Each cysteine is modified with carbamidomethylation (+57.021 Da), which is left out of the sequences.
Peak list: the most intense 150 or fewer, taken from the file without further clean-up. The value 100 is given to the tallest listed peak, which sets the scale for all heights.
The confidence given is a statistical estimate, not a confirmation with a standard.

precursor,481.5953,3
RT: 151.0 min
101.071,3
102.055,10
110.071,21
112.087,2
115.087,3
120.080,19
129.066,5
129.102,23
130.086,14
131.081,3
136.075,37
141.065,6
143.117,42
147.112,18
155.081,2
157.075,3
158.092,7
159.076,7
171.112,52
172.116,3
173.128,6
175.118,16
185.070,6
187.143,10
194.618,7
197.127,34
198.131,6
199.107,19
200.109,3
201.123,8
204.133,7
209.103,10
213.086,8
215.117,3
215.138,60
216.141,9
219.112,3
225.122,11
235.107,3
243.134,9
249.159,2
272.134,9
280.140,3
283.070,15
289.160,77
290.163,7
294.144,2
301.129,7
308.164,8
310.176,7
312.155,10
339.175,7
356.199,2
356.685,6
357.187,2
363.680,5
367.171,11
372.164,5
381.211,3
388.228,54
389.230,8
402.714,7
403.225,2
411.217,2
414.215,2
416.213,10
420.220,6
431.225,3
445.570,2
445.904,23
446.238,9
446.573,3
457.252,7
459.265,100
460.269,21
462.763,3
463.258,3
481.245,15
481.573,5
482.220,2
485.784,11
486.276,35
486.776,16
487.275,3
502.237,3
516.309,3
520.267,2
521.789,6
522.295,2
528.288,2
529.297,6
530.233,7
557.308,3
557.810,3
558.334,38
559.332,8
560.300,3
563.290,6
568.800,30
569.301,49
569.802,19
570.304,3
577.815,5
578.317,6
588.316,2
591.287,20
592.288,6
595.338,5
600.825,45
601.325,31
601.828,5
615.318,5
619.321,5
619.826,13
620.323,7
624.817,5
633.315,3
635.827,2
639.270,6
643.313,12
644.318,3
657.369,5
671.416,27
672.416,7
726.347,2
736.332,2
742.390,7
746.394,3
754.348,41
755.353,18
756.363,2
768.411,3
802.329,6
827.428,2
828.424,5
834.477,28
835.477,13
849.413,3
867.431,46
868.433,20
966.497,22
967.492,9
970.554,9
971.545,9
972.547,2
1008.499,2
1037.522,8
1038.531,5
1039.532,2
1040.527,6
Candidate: ELSAAHYLVAVGGR 0.99
Elemental formula: C64H103N19O19
Explained intensity: 67%
Backbone bonds with an ion: 12 of 13
Order not fixed by the main ion series: none
Identified fragments: 102.055 is a1, 110.071 is imm(H), 112.087 is imm(R-NH3), 131.081 is int. SA-CO, 136.075 is imm(Y), 141.065 is int. SA-H2O, 143.117 is int. VA-CO, 158.092 is y1-NH3, 159.076 is int. SA, 171.112 is int. VA, 172.116 is int. VA isotope, 173.128 is int. LS-CO, 175.118 is y1, 194.618 is y4 2+, 201.123 is int. LS, 209.103 is int. AH, 215.117 is y2-NH3, 215.138 is a2, 216.141 is a2 isotope, 225.122 is b2-H2O, 243.134 is b2, 272.134 is y3-NH3, 280.140 is int. AAH, 289.160 is y3, 290.163 is y3 isotope, 301.129 is int. HY, 312.155 is b3-H2O, 367.171 is int. SAAH, 372.164 is int. AHY, 388.228 is y4, 389.230 is y4 isotope, 414.215 is int. HYL, 459.265 is y5, 460.269 is y5 isotope, 486.276 is y9 2+, 486.776 is y9 2+ isotope, 487.275 is y9 2+ 2nd isotope, 521.789 is y10 2+, 522.295 is y10 2+ isotope, 557.308 is y11 2+, 557.810 is y11 2+ isotope, 558.334 is y6, 559.332 is y6 isotope, 568.800 is b11-H2O 2+, 577.815 is b11 2+, 578.317 is b11 2+ isotope, 591.287 is b6-H2O, 592.288 is b6-H2O isotope, 600.825 is y12 2+, 601.325 is y12 2+ isotope, 601.828 is y12 2+ 2nd isotope, 657.369 is y13 2+, 671.416 is y7, 672.416 is y7 isotope, 754.348 is b7-H2O, 755.353 is b7-H2O isotope, 756.363 is b7-H2O 2nd isotope, 834.477 is y8, 835.477 is y8 isotope, 867.431 is b8-H2O, 868.433 is b8-H2O isotope, 966.497 is b9-H2O, 967.492 is b9-H2O isotope, 971.545 is y9, 972.547 is y9 isotope, 1037.522 is b10-H2O, 1038.531 is b10-H2O isotope, 1039.532 is b10-H2O 2nd isotope

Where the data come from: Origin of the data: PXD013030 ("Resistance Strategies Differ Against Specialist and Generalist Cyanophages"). Recorded for this sample: organism: Synechococcus; treatment: cyanophage infection. Proteins were cut into peptides with trypsin. Setup: Q Exactive, HCD.